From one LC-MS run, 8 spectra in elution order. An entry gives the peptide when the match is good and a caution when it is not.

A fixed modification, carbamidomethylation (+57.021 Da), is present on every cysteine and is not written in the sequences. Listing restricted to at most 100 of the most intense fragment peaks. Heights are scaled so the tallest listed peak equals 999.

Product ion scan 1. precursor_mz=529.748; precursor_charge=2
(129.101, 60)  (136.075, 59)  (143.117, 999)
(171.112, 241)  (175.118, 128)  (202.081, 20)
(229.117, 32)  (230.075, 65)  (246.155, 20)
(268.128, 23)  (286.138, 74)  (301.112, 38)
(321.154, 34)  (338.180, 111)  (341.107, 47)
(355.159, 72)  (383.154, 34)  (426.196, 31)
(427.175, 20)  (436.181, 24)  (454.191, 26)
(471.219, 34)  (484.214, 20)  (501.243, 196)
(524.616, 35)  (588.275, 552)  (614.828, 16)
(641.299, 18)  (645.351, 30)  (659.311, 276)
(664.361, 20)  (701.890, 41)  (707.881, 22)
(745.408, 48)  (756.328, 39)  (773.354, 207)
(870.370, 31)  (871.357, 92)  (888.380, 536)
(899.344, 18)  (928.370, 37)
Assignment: GIDNASYYR
Confidence: almost certain
Alternatives: nothing close
Elemental formula: C46H67N13O16; Explained intensity: 88%; Neutral mass: 1057.481 Da
Fragment annotation: 136.075 -> imm(Y); 143.117 -> a2; 171.112 -> b2; 175.118 -> y1; 202.081 -> internal DN-CO; 229.117 -> internal ID; 230.075 -> internal DN; 268.128 -> b3-H2O; 286.138 -> b3; 301.112 -> internal DNA; 321.154 -> y2-NH3; 338.180 -> y2; 383.154 -> b4-NH3; 436.181 -> y7-NH3++; 454.191 -> b5-NH3; 471.219 -> b5; 484.214 -> y3-NH3; 501.243 -> y3; 588.275 -> y4; 641.299 -> y5-H2O; 659.311 -> y5; 756.328 -> y6-NH3; 773.354 -> y6; 870.370 -> y7-H2O; 871.357 -> y7-NH3; 888.380 -> y7

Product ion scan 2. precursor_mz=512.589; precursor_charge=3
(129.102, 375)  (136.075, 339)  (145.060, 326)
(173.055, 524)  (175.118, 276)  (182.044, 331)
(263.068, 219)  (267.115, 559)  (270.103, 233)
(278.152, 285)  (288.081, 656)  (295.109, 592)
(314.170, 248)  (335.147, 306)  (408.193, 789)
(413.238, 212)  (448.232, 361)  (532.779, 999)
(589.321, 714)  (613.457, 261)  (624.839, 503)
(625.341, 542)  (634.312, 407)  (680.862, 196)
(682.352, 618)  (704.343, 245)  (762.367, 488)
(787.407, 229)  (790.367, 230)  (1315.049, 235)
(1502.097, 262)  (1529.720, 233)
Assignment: DGDAIVRPYEAAMK
Confidence: highly likely
Alternatives: nothing close
Elemental formula: C66H106N18O22S; Explained intensity: 46%; Neutral mass: 1534.745 Da
Fragment annotation: 129.102 -> y1-H2O; 136.075 -> imm(Y); 145.060 -> a2; 173.055 -> b2; 278.152 -> y2; 288.081 -> b3; 532.779 -> y9++; 589.321 -> y10++; 624.839 -> y11++; 625.341 -> y11++ iso1; 682.352 -> y12++

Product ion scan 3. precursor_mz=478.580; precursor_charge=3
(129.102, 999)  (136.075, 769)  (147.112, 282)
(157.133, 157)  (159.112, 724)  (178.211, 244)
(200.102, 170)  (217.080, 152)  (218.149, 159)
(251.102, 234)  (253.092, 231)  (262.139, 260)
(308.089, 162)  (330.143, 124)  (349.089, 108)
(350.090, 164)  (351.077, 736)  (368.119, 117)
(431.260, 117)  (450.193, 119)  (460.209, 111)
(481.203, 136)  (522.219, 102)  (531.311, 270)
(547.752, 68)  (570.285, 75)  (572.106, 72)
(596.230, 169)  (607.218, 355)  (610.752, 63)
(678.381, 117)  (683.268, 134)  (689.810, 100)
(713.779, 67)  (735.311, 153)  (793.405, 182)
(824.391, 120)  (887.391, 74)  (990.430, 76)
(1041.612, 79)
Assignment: AQIEAGADFAEIAK
Confidence: highly likely
Alternatives: nothing close
Elemental formula: C63H100N16O22; Explained intensity: 26%; Neutral mass: 1432.718 Da
Fragment annotation: 129.102 -> y1-H2O; 147.112 -> y1; 200.102 -> b2; 218.149 -> y2; 531.311 -> y5; 570.285 -> b6; 678.381 -> y6; 793.405 -> y7

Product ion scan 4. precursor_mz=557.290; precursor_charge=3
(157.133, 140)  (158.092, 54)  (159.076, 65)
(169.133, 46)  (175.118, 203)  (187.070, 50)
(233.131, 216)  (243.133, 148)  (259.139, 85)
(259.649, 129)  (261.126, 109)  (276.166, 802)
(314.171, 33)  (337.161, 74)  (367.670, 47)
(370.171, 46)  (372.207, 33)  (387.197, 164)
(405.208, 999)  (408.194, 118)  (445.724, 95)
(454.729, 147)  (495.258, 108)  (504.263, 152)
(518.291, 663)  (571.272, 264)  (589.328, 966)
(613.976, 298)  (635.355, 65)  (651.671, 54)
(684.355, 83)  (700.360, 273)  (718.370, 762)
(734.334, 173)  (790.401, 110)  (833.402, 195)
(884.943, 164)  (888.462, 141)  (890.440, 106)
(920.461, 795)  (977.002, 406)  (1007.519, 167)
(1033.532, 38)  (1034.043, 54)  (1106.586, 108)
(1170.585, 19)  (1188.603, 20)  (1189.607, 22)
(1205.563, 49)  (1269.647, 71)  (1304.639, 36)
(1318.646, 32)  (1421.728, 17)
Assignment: FLYVGIGSNSNITER
Confidence: more likely than not
Alternatives: FLYVGIGSNSNIETR (less likely)
The peaks leave doubt about the order of one residue pair.
Neutral mass: 1668.848 Da
Fragment annotation (first sequence): 158.092 -> y1-NH3; 175.118 -> y1; 259.649 -> y4++; 387.197 -> y3-H2O; 405.208 -> y3; 518.291 -> y4; 833.402 -> y7

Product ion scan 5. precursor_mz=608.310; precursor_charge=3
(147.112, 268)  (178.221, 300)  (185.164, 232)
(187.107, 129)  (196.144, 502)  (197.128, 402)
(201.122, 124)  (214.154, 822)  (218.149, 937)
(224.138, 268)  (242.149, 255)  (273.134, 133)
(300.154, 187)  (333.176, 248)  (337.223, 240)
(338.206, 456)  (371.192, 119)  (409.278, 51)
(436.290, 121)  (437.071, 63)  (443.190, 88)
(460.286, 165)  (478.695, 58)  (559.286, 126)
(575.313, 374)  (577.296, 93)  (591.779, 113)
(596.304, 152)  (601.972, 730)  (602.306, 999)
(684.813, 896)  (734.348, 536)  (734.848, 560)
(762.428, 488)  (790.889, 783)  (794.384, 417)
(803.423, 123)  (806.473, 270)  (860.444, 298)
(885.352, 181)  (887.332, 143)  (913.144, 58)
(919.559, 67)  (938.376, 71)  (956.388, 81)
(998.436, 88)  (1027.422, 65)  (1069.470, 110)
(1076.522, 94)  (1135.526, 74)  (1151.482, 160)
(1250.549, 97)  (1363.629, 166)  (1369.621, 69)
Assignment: QFTTVVADTGDLDAITR
Confidence: highly likely
Alternatives: nothing close
Elemental formula: C78H127N21O29; Explained intensity: 17%; Neutral mass: 1821.908 Da
Fragment annotation: 460.286 -> y4; 559.286 -> b5-H2O; 575.313 -> y5; 577.296 -> b5; 602.306 -> precursor-H2O+++; 803.423 -> y7; 860.444 -> y8; 1076.522 -> y10; 1135.526 -> b11; 1363.629 -> b13

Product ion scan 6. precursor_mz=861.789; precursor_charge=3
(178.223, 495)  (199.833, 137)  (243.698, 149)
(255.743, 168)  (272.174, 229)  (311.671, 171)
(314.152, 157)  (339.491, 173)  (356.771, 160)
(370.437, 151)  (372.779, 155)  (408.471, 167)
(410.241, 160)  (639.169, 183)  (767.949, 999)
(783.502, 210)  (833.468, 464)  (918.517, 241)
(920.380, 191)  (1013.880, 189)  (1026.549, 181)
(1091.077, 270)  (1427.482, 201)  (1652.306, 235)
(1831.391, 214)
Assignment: LSMAESEGLMPQDLINAKPVAAAVK
Confidence: highly likely
Alternatives: nothing close
Elemental formula: C112H191N29O36S2; Explained intensity: 42%; Neutral mass: 2582.345 Da
Fragment annotation: 314.152 -> b3-H2O; 767.949 -> y15++; 783.502 -> y8; 833.468 -> y16++; 918.517 -> y18++; 1026.549 -> y20++; 1091.077 -> y21++

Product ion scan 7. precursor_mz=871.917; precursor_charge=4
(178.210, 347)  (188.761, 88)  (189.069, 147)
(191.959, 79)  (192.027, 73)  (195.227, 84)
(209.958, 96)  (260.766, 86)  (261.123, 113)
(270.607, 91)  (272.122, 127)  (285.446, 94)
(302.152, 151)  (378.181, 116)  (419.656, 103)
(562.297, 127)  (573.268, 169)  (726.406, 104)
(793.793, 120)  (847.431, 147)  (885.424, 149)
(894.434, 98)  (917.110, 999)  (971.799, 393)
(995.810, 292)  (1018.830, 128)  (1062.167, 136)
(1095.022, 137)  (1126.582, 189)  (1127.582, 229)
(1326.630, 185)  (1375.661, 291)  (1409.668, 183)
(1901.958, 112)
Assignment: MGIEAAYPPFNNKDASGNVVGFDKDIGDALCAK
Confidence: highly likely
Alternatives: nothing close
Elemental formula: C152H234N40O50S2; Explained intensity: 41%; Neutral mass: 3483.639 Da
Fragment annotation: 189.069 -> b2; 272.122 -> internal EAA; 302.152 -> b3; 378.181 -> y3; 562.297 -> y5; 573.268 -> b6; 847.431 -> y8; 917.110 -> y26+++; 1018.830 -> y29+++; 1326.630 -> y25++; 1409.668 -> y13

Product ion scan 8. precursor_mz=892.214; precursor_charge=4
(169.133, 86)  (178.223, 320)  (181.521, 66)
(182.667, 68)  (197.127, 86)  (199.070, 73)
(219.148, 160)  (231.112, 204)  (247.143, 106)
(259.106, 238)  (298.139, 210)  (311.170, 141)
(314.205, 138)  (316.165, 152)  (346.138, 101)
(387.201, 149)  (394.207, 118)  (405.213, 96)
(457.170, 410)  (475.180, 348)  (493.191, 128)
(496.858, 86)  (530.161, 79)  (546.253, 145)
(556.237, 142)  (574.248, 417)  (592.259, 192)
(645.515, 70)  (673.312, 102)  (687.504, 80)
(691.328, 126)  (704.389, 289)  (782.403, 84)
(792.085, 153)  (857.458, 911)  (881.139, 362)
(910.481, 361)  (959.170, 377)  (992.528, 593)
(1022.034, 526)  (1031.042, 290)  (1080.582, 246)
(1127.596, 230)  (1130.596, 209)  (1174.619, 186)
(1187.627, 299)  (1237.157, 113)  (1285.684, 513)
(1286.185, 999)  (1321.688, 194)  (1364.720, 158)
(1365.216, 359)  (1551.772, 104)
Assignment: EFDTVVFSAPVNTVQGPVKTQFGYHLLEVTSR
Confidence: highly likely
Alternatives: nothing close
Elemental formula: C163H249N41O49; Explained intensity: 64%; Neutral mass: 3564.827 Da
Fragment annotation: 169.133 -> internal PV-CO; 197.127 -> internal PV; 219.148 -> internal VF-CO; 247.143 -> internal VF; 259.106 -> b2-H2O; 311.170 -> internal PVN; 405.213 -> internal VFSA; 475.180 -> b4-H2O; 493.191 -> b4; 574.248 -> b5-H2O; 592.259 -> b5; 673.312 -> b6-H2O; 691.328 -> b6; 704.389 -> y6; 792.085 -> y21+++; 857.458 -> y23+++; 881.139 -> y24+++; 959.170 -> y26+++; 1022.034 -> y18-NH3++; 1130.596 -> y20++; 1174.619 -> y10; 1187.627 -> y21++; 1237.157 -> y22++; 1285.684 -> y23++; 1286.185 -> y23++ iso1; 1321.688 -> y11; 1364.720 -> y25++; 1365.216 -> y25++ iso1

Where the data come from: The enzyme used for digestion was trypsin. Instrument: Orbitrap Fusion Lumos (fragmentation by HCD).